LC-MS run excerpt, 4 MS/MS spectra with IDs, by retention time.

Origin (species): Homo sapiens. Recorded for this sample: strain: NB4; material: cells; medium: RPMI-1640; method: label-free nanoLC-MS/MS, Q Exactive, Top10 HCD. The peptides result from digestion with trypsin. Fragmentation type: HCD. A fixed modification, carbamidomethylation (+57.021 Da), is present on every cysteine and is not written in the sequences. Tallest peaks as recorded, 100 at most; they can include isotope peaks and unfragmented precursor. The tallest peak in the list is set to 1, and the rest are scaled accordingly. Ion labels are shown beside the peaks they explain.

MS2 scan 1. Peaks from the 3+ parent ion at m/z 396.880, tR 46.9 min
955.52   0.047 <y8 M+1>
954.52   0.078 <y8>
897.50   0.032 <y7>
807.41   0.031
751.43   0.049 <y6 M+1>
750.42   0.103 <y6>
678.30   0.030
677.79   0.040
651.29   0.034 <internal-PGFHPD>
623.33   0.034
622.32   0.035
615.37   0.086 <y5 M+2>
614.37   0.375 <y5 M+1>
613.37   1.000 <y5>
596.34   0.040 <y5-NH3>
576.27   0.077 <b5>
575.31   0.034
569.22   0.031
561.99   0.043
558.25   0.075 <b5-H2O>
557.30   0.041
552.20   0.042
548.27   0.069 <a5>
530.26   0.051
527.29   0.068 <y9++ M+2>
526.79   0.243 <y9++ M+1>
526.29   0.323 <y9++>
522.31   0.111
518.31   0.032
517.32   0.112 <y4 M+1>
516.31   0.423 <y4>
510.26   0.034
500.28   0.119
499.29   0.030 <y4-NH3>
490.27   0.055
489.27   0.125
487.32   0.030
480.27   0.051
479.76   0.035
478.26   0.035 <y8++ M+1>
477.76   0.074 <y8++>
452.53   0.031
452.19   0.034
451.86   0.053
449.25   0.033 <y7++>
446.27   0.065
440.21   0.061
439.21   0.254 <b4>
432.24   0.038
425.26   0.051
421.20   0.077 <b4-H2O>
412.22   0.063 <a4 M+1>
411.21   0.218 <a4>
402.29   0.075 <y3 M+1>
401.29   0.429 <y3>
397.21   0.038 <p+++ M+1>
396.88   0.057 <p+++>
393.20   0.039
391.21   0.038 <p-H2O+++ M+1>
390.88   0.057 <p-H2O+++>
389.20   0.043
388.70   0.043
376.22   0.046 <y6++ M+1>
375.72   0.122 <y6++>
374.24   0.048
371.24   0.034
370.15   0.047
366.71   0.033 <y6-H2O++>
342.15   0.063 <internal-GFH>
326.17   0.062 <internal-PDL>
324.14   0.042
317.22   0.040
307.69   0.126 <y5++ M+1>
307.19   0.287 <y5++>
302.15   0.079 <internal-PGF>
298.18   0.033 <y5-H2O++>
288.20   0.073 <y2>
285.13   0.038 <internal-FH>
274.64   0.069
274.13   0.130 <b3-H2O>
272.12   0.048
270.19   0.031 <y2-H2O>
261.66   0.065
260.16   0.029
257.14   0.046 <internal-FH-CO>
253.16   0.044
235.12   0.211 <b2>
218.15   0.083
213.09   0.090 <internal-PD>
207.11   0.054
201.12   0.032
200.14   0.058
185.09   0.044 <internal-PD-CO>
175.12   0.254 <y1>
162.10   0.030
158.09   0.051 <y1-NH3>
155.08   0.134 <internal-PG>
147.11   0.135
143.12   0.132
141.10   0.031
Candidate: HPGFHPDLLR [0.99]
Elemental formula: C55H81N17O13
Intensity explained: 73%
Cleavages seen: 9 of 9
Neutral mass: 1187.618 Da

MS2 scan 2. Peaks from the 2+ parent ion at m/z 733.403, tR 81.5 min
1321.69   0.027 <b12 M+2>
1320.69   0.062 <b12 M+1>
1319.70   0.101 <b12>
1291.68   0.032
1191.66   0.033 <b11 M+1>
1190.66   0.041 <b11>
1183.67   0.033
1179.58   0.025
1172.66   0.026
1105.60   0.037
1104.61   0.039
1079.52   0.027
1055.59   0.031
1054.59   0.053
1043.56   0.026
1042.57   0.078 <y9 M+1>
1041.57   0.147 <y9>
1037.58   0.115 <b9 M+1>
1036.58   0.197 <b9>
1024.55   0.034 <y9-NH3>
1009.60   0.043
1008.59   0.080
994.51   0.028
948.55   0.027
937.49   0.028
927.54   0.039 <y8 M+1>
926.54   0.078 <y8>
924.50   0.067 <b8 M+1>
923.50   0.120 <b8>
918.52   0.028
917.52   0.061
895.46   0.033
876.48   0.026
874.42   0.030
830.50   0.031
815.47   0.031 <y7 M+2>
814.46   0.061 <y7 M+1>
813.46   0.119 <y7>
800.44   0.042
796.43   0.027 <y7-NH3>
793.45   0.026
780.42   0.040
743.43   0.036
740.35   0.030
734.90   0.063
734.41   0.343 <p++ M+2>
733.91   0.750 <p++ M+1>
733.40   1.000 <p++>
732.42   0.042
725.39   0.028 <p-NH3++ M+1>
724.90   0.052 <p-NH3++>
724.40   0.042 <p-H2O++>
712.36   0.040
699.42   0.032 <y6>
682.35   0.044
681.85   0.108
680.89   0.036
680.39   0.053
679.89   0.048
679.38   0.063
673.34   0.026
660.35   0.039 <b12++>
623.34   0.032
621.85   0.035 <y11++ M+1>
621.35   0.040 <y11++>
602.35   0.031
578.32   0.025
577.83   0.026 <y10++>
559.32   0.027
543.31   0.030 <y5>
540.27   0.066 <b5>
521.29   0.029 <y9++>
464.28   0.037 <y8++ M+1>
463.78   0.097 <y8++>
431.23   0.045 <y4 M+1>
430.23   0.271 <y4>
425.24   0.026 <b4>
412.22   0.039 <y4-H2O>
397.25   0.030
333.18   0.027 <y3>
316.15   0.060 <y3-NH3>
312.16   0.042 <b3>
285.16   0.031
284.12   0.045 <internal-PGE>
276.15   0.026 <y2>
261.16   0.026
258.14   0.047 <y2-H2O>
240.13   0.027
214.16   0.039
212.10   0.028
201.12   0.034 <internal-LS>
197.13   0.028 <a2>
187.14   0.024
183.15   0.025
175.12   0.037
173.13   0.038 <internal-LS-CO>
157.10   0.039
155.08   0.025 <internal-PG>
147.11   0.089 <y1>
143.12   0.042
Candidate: [Gln->pyro-Glu]-QLSLDINRLPGEK [0.99]
Elemental formula: C64H108N18O21
Intensity explained: 72%
Cleavages seen: 11 of 12
Neutral mass: 1464.791 Da

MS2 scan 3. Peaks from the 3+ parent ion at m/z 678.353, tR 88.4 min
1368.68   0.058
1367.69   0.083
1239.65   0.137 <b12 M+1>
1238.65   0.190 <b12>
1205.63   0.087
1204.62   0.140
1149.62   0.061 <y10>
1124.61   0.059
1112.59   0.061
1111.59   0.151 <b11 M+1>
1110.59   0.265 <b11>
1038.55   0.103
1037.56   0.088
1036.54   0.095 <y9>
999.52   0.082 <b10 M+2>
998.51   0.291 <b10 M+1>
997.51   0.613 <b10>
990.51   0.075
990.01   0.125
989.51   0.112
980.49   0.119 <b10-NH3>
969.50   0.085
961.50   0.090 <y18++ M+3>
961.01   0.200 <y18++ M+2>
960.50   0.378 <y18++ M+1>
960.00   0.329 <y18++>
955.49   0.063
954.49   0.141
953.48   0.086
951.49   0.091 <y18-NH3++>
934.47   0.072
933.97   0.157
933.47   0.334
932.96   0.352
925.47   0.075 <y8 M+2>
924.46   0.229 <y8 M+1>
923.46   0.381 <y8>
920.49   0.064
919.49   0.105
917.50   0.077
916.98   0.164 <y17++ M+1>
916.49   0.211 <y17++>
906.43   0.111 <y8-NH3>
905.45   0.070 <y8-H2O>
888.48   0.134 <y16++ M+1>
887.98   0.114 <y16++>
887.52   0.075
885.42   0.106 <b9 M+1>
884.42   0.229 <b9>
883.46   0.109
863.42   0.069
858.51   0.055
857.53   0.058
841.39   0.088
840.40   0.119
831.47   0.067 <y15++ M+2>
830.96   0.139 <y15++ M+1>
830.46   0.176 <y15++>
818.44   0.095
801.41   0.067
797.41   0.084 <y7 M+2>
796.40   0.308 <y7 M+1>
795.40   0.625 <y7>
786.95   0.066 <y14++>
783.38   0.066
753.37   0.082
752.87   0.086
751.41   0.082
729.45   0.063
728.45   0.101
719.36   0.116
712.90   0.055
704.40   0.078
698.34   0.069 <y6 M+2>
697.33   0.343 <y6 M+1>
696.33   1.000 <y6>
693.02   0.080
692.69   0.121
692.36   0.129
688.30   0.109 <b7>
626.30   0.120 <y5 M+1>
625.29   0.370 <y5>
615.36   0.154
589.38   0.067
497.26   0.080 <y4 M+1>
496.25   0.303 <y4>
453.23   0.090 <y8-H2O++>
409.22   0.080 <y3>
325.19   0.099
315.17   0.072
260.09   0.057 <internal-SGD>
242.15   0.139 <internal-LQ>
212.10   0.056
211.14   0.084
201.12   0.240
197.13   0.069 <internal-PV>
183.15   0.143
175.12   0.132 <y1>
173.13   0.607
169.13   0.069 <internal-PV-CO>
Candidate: [Carbamyl]-ASGDSARPVLLQVAESAYR [0.99]
Elemental formula: C86H141N27O30
Intensity explained: 62%
Cleavages seen: 15 of 18
Neutral mass: 2032.037 Da

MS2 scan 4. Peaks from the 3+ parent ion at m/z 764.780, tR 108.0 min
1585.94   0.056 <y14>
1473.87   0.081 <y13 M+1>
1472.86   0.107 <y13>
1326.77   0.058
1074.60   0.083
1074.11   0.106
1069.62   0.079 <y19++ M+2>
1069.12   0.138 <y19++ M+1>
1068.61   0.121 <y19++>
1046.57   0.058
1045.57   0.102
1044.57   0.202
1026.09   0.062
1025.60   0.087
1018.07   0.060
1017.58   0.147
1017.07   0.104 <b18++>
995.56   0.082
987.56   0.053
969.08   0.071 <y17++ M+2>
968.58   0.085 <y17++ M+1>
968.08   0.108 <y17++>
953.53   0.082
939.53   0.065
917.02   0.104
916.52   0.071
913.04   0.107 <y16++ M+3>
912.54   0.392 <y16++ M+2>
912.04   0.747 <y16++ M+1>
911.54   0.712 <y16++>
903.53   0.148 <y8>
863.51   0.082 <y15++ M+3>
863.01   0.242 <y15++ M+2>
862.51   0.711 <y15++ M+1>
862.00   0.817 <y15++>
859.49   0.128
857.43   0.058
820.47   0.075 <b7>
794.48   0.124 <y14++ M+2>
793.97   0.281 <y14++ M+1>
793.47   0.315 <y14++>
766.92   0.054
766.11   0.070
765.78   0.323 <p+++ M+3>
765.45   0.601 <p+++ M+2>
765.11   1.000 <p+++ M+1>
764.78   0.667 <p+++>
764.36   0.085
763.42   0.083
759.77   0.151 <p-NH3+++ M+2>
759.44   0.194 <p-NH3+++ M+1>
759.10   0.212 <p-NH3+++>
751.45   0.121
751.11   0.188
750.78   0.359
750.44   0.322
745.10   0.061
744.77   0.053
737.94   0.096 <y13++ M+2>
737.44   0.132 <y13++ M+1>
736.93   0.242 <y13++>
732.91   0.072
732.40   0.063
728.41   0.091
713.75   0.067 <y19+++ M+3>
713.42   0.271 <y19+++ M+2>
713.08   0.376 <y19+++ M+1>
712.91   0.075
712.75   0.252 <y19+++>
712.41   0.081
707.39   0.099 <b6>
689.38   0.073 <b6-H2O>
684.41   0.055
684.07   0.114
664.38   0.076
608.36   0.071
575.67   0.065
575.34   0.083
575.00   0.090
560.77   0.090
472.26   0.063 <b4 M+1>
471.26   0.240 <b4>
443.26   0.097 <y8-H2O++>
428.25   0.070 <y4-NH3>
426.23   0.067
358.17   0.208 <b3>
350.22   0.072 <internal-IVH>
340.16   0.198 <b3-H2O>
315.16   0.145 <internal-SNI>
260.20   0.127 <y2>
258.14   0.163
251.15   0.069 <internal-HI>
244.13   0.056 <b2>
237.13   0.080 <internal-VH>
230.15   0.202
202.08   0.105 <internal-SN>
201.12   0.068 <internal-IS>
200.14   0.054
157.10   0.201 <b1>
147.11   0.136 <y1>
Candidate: [Carbamyl]-ISNIVHISNLVRPFTLGQLK [0.99]
Elemental formula: C104H174N30O28
Intensity explained: 73%
Cleavages seen: 10 of 19
Neutral mass: 2291.318 Da